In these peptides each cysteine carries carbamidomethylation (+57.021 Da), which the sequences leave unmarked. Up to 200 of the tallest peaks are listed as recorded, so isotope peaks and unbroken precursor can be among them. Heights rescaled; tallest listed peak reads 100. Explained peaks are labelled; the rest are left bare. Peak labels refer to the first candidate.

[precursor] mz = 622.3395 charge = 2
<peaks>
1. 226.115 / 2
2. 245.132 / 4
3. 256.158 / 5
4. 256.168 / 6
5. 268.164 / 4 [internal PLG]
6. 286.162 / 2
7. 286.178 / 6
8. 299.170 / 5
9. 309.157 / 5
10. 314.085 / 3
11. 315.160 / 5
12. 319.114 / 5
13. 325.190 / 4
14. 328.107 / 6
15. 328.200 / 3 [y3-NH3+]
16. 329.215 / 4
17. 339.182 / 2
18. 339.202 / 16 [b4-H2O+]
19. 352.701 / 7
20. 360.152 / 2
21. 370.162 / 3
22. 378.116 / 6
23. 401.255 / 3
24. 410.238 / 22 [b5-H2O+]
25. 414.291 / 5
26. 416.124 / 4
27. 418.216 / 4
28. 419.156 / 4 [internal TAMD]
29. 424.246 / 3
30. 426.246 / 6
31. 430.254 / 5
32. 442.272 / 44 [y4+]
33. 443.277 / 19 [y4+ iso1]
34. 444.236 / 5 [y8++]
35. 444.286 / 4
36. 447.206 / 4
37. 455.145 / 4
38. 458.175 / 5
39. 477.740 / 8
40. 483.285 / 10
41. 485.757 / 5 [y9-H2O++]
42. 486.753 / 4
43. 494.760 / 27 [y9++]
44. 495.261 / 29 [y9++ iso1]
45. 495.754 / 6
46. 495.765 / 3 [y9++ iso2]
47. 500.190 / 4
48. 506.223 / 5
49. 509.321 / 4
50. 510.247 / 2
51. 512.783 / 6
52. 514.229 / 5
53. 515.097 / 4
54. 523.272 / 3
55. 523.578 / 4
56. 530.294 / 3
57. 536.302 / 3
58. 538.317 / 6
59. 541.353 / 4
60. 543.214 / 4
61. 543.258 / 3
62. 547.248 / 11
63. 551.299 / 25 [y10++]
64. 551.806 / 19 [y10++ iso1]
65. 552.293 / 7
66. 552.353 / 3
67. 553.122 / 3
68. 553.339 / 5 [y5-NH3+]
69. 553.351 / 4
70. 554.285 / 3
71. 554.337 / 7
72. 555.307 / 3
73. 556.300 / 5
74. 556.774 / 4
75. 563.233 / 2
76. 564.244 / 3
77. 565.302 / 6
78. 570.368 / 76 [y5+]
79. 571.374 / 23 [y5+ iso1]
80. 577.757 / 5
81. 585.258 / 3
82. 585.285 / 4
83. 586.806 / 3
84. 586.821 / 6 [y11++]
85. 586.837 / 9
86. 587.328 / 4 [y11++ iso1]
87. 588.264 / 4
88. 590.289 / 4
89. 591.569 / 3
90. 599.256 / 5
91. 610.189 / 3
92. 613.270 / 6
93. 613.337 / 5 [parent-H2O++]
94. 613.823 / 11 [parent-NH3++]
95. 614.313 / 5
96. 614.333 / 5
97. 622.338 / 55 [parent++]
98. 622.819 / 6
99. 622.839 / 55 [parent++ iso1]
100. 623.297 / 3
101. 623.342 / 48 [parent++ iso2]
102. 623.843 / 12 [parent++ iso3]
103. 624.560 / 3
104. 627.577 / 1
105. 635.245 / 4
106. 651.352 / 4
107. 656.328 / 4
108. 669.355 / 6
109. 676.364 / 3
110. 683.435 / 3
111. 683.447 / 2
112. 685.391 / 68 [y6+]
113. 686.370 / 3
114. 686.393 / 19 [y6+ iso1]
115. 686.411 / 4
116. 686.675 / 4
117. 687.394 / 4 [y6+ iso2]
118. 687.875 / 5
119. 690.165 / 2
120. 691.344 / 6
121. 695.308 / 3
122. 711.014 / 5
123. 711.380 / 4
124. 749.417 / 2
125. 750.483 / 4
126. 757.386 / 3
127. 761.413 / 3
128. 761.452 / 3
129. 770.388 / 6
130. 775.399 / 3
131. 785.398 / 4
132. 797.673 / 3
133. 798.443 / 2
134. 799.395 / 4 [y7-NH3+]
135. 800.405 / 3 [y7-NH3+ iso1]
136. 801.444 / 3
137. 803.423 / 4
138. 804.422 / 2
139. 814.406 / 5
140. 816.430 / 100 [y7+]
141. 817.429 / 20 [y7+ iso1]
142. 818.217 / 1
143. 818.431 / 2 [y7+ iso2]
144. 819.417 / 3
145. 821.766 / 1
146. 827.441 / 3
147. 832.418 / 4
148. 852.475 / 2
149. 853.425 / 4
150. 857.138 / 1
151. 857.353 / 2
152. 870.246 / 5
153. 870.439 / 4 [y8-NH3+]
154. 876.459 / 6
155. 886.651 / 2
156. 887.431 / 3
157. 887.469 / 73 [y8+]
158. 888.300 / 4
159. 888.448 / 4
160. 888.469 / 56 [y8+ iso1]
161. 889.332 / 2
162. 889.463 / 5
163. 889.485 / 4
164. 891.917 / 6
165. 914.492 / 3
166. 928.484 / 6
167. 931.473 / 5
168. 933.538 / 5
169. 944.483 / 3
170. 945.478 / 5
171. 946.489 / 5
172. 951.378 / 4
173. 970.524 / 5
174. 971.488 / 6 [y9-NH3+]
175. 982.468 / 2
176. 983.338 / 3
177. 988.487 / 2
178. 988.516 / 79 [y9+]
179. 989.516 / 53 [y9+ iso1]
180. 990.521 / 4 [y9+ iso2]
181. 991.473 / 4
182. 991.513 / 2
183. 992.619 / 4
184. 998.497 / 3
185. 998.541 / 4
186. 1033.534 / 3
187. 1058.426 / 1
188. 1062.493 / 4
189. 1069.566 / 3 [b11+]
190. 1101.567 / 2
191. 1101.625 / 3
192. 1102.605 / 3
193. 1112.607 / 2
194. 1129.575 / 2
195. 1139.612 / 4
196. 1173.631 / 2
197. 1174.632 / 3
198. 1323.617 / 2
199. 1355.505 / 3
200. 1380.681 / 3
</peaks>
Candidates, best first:
  AALTAMDKPLGR, confident, 99%
Calculated monoisotopic mass: 1242.6754 Da
Precursor error: -8.8 ppm
Explained intensity: 62%
Bond coverage: 9 of 11
Termini: one end was not made by the enzyme
Residues whose order the peaks leave open: P9-G11

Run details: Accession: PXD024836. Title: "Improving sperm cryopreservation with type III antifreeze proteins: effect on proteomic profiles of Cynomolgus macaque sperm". Experimental condition: organism: Macaca fascicularis; material: sperm. Peptides were generated by digestion with trypsin. Spectra were acquired on timsTOF Pro.